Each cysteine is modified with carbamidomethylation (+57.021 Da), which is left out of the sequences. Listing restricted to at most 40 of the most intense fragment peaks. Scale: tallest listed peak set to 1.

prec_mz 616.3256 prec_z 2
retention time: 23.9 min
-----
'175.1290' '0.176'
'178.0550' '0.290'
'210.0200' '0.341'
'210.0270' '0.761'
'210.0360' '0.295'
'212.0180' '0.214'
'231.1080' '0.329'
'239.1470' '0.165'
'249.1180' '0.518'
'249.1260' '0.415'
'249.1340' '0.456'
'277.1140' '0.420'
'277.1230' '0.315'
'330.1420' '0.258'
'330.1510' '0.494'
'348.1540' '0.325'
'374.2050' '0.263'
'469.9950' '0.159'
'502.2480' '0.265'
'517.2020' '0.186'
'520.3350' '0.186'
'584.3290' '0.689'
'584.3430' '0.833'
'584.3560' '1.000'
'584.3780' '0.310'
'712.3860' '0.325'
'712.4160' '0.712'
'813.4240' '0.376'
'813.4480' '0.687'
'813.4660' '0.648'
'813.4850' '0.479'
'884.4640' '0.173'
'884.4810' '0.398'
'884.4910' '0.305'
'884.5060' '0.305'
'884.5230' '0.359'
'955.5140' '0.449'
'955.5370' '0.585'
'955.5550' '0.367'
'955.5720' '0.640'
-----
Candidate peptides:
1. EFAATQPLAGAR	0.90
Modified residues: none
Molecular formula: C54H86N16O17
Monoisotopic mass: 1230.6357 Da
Explained intensity: 28%
Protein match: Adenosylhomocysteinase (ahcY, A0ABM9H7V4)
Taxon: Streptomyces globisporus
Fragment assignments: 249.1260 is a2 | 277.1140 is b2 | 330.1420 is b3-H2O | 348.1540 is b3 | 584.3560 is y6 | 712.4160 is y7 | 813.4660 is y8 | 884.4910 is y9 | 955.5370 is y10

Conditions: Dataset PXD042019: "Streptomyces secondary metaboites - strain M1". In terms of species, the sample is from Streptomyces globisporus. Sample conditions: strain: M1 (rhizosphere isolate); material: mycelium (intracellular proteins); time: 3 days; extract: tryptic/Lys-C peptides of TCA-precipitated protein. Proteolytic enzyme: trypsin. The instrument in this experiment was TripleTOF 5600.